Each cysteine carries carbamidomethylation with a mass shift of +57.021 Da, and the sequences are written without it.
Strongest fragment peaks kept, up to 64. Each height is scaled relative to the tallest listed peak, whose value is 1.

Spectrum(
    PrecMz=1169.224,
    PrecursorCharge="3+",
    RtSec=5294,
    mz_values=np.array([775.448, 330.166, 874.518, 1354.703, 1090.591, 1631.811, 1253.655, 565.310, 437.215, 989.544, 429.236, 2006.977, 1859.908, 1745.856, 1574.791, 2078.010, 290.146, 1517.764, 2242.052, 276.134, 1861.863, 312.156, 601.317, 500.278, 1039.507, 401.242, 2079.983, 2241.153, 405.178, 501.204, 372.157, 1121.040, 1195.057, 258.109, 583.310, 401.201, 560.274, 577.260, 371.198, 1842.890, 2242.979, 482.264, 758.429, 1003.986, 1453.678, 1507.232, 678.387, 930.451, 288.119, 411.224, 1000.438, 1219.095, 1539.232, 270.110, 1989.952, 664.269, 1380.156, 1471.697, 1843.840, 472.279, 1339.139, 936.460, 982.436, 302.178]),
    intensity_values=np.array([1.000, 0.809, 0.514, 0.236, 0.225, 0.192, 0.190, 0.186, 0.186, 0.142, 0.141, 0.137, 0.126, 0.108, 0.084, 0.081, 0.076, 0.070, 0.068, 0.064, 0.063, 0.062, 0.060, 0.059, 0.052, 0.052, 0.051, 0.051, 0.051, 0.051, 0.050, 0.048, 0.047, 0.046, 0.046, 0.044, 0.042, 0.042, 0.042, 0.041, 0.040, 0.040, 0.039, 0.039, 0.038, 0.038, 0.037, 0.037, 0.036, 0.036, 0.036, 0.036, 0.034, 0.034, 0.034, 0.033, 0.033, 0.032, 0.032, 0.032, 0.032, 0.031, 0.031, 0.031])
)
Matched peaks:
775.45,y6
330.17,b3
874.52,y7
1354.70,y11
1090.59,y9
1631.81,y14
1253.66,y10
565.31,y4
437.22,y3
989.54,y8
429.24,b4
2006.98,y17
1859.91,y16
1745.86,y15
1574.79,y13
2078.01,y18
290.15,y2
1517.76,y12
276.13,int FQ
312.16,b3-H2O
601.32,b6
500.28,b5
1039.51,y18^2+
401.24,a4
405.18,int FQE
1121.04,y19^2+
258.11,int QE
583.31,b6-H2O
482.26,b5-H2O
758.43,y6-NH3
1003.99,y17^2+
1507.23,y26-CH4SO^2+
930.45,y16^2+
411.22,b4-H2O
1539.23,y26^2+
1989.95,y17-NH3
472.28,a5
Best hit: SELVATFQELM[+15.9949]YAFNNGGYTYTDVPIKFDR (high)
Formula: C160H233N37O50S
Monoisotopic mass: 3504.6548 Da
Share of listed intensity explained: 83%
Bonds covered: 21 of 29
Protein: Vitellogenin domain-containing protein (DPMN_192633, A0A9D4BFA6)
Observed mass: 3504.650 Da
Order not shown by the fragments: S1-L3, F7-M11, P25-I26, D29-R30

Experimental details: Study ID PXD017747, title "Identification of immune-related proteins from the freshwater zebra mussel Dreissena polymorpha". The sample analysed here came from Dreissena polymorpha. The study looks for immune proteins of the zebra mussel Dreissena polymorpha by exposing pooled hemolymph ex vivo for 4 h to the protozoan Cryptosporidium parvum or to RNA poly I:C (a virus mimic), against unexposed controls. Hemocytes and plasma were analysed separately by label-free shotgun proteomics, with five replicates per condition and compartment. Digestion was done with trypsin. Mass spectrometer used: Q Exactive HF.